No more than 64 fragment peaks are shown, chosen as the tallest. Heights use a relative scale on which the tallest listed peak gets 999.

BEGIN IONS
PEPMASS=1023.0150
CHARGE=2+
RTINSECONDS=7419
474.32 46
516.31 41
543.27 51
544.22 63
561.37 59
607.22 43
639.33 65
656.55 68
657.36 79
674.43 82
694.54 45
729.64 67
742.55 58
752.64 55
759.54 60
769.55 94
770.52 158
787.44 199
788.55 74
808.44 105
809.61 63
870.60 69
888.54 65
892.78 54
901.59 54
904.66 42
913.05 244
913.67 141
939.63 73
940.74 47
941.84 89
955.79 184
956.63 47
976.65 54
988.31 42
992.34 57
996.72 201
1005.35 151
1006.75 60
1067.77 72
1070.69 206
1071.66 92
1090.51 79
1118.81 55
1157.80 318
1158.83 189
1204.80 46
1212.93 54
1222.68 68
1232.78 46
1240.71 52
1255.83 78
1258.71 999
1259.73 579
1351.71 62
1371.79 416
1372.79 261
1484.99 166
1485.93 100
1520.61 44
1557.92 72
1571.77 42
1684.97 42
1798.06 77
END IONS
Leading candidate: YGPNELITSDFNGYLITK - confident
Modifications: none; Molecular formula: C94H141N21O30; Calculated monoisotopic mass: 2044.0153 Da; Share of listed intensity explained: 75%; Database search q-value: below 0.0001; Protein's organism: Staphylococcus aureus; Observed mass: 2044.015 Da; Order not shown by the fragments: P3-E5, G13-Y14, T17-K18
Ions assigned: 474.32 is y4; 543.27 is b5-H2O; 544.22 is b5-NH3; 561.37 is b5; 656.55 is b6-H2O; 657.36 is b6-NH3; 674.43 is b6; 694.54 is y6; 759.54 is a7; 769.55 is b7-H2O; 770.52 is b7-NH3; 787.44 is b7; 788.55 is b7+i; 808.44 is y7; 809.61 is y7+i; 870.60 is b8-H2O; 888.54 is b8; 913.05 is y16^2; 941.84 is y17^2; 955.79 is y8; 956.63 is y8+i; 1070.69 is y9; 1071.66 is y9+i; 1090.51 is b10; 1157.80 is y10; 1158.83 is y10+i; 1240.71 is y11-H2O; 1258.71 is y11; 1259.73 is y11+i; 1351.71 is b12; 1371.79 is y12; 1372.79 is y12+i; 1484.99 is y13; 1485.93 is y13+i; 1571.77 is b14; 1684.97 is b15; 1798.06 is b16

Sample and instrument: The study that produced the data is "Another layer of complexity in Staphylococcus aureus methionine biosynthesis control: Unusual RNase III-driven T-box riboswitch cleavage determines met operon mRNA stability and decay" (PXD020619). Sampled organism(s): Staphylococcus aureus subsp. aureus str. Newman. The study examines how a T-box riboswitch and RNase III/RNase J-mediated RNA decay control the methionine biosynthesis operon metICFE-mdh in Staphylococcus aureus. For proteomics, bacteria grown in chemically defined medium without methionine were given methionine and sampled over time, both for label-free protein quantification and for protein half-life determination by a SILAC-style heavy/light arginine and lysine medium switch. Proteolysis was carried out with trypsin. Fragmented using CID. Fragment tolerance: 0.5 m/z.